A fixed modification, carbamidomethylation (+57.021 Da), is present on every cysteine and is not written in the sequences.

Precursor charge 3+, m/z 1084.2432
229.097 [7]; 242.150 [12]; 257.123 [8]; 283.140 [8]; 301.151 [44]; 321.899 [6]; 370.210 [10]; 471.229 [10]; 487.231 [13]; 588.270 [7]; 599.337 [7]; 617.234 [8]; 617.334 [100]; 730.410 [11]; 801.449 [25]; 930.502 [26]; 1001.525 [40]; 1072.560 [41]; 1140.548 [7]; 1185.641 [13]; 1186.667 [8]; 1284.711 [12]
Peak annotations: 617.334 -> y5, 730.410 -> y6, 801.449 -> y7, 930.502 -> y8, 1001.525 -> y9, 1072.560 -> y10, 1185.641 -> y11, 1284.711 -> y12, 301.151 -> b3, 487.231 -> b4, 588.270 -> b5, 283.140 -> b3-H2O, 229.097 -> internal PM, 242.150 -> internal QI, 257.123 -> internal QQ
Candidate peptides:
1. NSVWTQDGPSAQILQQLVVLAAEALPMLEK isolated at M+1 60%
2. NSVWTQDGPSAQILQQ[Deamidated]LVVLAAEALPMLEK 10%
3. NSVWTQDGPSAQILQ[Deamidated]QLVVLAAEALPMLEK 5%
4. NSVWTQDGPSAQ[Deamidated]ILQQLVVLAAEALPMLEK 5%
Species: Homo sapiens | Precursor neutral mass: 3249.708 Da (M+1 peak)

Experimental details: The material is from Homo sapiens. The sample: material: cell line; strain: JHOS2. Proteins were proteolysed with trypsin. MS/MS fragmentation: HCD.